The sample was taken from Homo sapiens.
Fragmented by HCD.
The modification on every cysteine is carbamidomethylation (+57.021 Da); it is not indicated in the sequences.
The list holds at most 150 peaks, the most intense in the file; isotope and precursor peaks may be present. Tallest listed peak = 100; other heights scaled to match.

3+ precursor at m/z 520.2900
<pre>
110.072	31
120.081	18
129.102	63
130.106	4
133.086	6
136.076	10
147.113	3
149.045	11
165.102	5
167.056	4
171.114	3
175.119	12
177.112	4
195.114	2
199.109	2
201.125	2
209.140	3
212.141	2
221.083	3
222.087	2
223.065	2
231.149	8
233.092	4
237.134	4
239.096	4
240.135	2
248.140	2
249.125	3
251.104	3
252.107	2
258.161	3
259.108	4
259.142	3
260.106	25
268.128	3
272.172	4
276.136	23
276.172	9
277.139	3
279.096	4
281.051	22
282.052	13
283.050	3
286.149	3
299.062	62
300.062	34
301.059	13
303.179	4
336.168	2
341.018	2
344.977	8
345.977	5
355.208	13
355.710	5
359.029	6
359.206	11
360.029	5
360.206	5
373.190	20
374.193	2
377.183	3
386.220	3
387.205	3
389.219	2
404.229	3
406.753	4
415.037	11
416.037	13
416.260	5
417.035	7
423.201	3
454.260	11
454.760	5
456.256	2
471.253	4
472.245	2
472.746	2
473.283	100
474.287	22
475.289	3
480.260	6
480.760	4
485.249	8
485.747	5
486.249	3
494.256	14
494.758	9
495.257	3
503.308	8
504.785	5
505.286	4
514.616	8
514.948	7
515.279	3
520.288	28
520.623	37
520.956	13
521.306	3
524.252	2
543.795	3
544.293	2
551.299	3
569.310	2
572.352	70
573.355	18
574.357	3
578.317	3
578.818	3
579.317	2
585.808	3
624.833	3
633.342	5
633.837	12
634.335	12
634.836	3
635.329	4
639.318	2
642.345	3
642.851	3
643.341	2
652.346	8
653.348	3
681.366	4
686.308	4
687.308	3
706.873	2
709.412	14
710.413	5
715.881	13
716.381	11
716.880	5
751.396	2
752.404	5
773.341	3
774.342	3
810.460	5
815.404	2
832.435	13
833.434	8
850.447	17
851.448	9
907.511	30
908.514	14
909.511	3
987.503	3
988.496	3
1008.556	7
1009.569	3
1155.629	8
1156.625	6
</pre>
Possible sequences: {"KFQFTPTHVGLQR": "99%"}
Mods: none; Backbone bonds with an ion: 12 of 12; From protein: Protein 4.2 (EPB42, P16452); Protein positions: 651-663; Order not fixed by the main ion series: none
Peak assignments: 110.072: immonium H | 120.081: immonium F | 171.114: internal-GL | 175.119: y1 | 199.109: internal-TP | 209.140: internal-HV-CO | 237.134: internal-HV | 248.140: internal-FQ-CO | 249.125: internal-FT | 258.161: b2-H2O | 259.142: b2-NH3 | 276.136: internal-FQ | 276.172: b2 | 277.139: internal-FQ iso1 | 286.149: y2-NH3 | 303.179: y2 | 336.168: internal-PTH | 355.208: y6++ | 355.710: y6++ iso1 | 377.183: internal-QFT | 386.220: b3-H2O | 387.205: b3-NH3 | 404.229: b3 | 416.260: y3 | 423.201: internal-FQF | 454.260: y8++ | 454.760: y8++ iso1 | 456.256: y4-NH3 | 473.283: y4 | 474.287: y4 iso1 | 475.289: y4 iso2 | 485.249: b8-H2O++ | 485.747: b8-H2O++ iso1 | 486.249: b8-H2O++ iso2 | 494.256: b8++ | 494.758: b8++ iso1 | 495.257: b8++ iso2 | 504.785: y9++ | 505.286: y9++ iso1 | 514.616: precursor-NH3+++ | 514.948: precursor-NH3+++ iso1 | 515.279: precursor-NH3+++ iso2 | 520.288: precursor+++ | 520.623: precursor+++ iso1 | 520.956: precursor+++ iso2 | 524.252: internal-FQFT | 543.795: b9++ | 544.293: b9++ iso1 | 551.299: b4 | 569.310: y10-H2O++ | 572.352: y5 | 573.355: y5 iso1 | 574.357: y5 iso2 | 578.317: y10++ | 578.818: y10++ iso1 | 579.317: y10++ iso2 | 633.342: y11-H2O++ | 633.837: y11-NH3++ | 634.335: b5-H2O | 642.345: y11++ | 642.851: y11++ iso1 | 652.346: b5 | 653.348: b5 iso1 | 706.873: y12-H2O++ | 709.412: y6 | 710.413: y6 iso1 | 715.881: y12++ | 716.381: y12++ iso1 | 716.880: y12++ iso2 | 810.460: y7 | 832.435: b7-H2O | 833.434: b7-H2O iso1 | 850.447: b7 | 851.448: b7 iso1 | 907.511: y8 | 908.514: y8 iso1 | 909.511: y8 iso2 | 987.503: b8 | 1008.556: y9 | 1155.629: y10 | 1156.625: y10 iso1